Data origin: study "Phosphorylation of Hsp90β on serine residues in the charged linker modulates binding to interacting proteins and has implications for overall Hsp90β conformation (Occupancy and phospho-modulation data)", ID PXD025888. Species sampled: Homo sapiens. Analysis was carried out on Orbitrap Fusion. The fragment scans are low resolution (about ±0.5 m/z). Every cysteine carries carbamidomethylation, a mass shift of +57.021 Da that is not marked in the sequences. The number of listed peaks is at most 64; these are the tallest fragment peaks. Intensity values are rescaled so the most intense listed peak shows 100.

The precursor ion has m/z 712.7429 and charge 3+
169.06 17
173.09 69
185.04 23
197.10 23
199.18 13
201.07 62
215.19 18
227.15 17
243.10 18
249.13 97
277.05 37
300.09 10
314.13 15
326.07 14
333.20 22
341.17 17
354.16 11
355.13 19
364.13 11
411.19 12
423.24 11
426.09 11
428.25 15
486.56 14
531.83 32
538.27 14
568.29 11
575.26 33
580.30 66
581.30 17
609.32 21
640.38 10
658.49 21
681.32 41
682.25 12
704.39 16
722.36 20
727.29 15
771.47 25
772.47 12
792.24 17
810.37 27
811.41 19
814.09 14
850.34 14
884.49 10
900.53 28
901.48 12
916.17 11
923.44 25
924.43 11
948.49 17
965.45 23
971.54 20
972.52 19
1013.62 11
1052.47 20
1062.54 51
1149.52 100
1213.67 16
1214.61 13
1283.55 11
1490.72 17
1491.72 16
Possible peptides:
* SLLPVK(+8.01)PVEIEIETPEQAK(+8.01) | 0.99
Modifications: a heavy SILAC label on K6 and a heavy SILAC label on K19 | Taxon: Homo sapiens | Order taken from the database: S1-L2, P7-E9, P15-E16, Q17-K19
Identified fragments: 173.09 -> a_2, 201.07 -> b_2, 314.13 -> b_3, 341.17 -> y_6++, 354.16 -> y_3, 411.19 -> b_4, 486.56 -> b_9++, 580.30 -> y_5, 581.30 -> y_5 iso1, 681.32 -> y_6, 682.25 -> y_6 iso1, 810.37 -> y_7, 814.09 -> y_14++, 923.44 -> y_8, 924.43 -> y_8 iso1, 971.54 -> b_9, 1052.47 -> y_9, 1213.67 -> b_11, 1214.61 -> b_11 iso1, 1490.72 -> y_13, 1491.72 -> y_13 iso1